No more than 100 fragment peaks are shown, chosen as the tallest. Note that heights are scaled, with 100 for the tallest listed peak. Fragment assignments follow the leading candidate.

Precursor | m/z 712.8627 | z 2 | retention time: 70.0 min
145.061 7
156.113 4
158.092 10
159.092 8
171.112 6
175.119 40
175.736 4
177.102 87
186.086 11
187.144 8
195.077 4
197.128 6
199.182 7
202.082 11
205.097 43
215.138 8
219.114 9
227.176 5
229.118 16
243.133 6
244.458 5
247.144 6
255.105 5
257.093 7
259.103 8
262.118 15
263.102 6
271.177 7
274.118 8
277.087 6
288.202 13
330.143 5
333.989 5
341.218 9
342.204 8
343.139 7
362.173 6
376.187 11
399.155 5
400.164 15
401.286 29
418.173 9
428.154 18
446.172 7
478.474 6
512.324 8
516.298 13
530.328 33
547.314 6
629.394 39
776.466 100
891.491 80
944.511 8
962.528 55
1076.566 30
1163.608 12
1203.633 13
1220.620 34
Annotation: y1 (175.119); y2 (288.202); y3 (401.286); y4 (530.328); y5 (629.394); y6 (776.466); y7 (891.491); y8 (962.528); y9 (1076.566); y10 (1163.608); y11 (1220.620); b2 (205.097); b3 (262.118); y1-NH3 (158.092); y2-NH3 (271.177); y4-H2O (512.324); y8-H2O (944.511); b5-NH3 (446.172); a2 (177.102); int. GS (145.061); int. NA (186.086); int. LL-CO (199.182); int. SN (202.082); int. EL-CO (215.138); int. LL (227.176); int. VE (229.118); int. EL (243.133); int. FV (247.144); int. GSN (259.103); int. DF (263.102); int. FVE (376.187)
Likeliest peptide: GFGSNADFVELLR - 0.99
Mods: none | Formula: C64H97N17O20 | Monoisotopic mass: 1423.7096 Da | Cleavages seen: 11 of 12 | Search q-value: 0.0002 | Protein: Citrate synthase (MMYC01_206913, A0A175VXP6) | Taxon: Madurella mycetomatis

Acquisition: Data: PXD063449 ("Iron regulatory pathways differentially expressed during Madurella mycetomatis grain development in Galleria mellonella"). Sample organism: Madurella mycetomatis. Sample conditions: strain: MM55; material: mycelia; treatment: iron limitation; time: 7 days; medium: iron-deplete yeast nitrogen base with glucose and glutamine, pH 6.5; extract: SDS lysate, FASP tryptic digest. Protease for the digest: trypsin. The fragmentation method was HCD, and the measurements were made on Q Exactive.